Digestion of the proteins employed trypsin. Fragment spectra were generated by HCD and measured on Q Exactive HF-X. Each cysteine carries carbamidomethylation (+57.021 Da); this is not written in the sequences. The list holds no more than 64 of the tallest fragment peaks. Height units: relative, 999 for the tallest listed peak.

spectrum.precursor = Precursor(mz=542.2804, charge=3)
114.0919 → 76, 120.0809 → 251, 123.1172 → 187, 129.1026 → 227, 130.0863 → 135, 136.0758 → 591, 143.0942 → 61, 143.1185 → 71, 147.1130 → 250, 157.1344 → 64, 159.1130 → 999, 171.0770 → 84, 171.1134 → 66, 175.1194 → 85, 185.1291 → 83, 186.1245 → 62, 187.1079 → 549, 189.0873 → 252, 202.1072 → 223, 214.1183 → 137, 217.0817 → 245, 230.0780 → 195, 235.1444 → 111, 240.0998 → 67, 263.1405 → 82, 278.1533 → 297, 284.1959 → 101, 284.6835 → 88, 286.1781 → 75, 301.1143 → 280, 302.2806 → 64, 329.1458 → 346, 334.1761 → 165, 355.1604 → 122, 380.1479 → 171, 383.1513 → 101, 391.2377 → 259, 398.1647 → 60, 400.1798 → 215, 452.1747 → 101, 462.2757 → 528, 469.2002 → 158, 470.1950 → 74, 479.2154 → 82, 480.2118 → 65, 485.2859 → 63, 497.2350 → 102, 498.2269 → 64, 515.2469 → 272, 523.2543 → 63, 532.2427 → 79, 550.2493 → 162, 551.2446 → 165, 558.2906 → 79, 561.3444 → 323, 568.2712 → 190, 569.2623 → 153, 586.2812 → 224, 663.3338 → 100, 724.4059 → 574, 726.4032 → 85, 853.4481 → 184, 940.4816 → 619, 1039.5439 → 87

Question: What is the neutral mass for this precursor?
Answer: Evaluating 3 × (m/z − 1.00728) gives 1623.819 Da.

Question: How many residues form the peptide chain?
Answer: Number of residues: 15.

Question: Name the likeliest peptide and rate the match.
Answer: SVVNDAVSEYVALMK
Match confidence: very strong

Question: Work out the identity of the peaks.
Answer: 147.11 (y1) | 278.15 (y2) | 391.24 (y3) | 462.28 (y4) | 561.34 (y5) | 724.41 (y6) | 853.45 (y7) | 940.48 (y8) | 1039.54 (y9) | 187.11 (b2) | 286.18 (b3) | 515.25 (b5) | 586.28 (b6) | 129.10 (y1-H2O) | 130.09 (y1-NH3) | 497.24 (b5-H2O) | 568.27 (b6-H2O) | 569.26 (b6-NH3) | 159.11 (a2) | 558.29 (a6) | 143.12 (int(AV-CO)) | 157.13 (int(AL-CO)) | 171.11 (int(AV)) | 185.13 (int(AL)) | 186.12 (int(VN-CO)) | 189.09 (int(SE-CO)) | 214.12 (int(VN)) | 217.08 (int(SE)) | 230.08 (int(ND)) | 235.14 (int(YV-CO)) | 263.14 (int(YV)) | 284.20 (int(VAL)) | 301.11 (int(NDA)) | 329.15 (int(VND)) | 334.18 (int(YVA)) | 380.15 (int(SEY)) | 400.18 (int(VNDA)) | 479.22 (int(VSEY)) | 136.08 (imm Y)